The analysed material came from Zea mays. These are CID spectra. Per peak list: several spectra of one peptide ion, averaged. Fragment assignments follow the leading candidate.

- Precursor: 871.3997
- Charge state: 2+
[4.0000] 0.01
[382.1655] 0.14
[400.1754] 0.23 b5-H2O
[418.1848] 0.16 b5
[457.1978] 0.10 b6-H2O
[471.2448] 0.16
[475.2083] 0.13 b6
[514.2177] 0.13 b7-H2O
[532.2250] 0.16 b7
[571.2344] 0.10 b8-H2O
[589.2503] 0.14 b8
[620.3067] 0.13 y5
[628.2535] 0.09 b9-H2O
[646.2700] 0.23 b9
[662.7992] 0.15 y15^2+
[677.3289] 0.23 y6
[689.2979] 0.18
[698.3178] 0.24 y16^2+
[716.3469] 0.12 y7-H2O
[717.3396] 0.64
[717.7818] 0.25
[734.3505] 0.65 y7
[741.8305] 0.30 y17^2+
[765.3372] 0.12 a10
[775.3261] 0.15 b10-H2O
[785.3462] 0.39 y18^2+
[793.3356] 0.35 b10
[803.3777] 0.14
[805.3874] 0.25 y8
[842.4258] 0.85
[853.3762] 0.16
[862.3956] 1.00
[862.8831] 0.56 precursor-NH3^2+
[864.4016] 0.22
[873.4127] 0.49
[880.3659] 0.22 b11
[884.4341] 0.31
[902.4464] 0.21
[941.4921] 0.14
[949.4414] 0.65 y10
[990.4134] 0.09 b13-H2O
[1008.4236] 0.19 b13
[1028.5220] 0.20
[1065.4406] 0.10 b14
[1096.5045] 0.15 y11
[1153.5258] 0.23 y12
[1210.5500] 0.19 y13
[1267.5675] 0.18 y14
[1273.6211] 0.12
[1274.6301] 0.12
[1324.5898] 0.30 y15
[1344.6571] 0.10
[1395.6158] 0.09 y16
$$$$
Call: ATSSAGGGGFSGAGGSNMLR
Reliability: 0.99
Modifications: none | Monoisotopic mass: 1740.7849 Da | Share of listed intensity explained: 58% | Order not fixed by the main ion series: A1-T2, S16-R20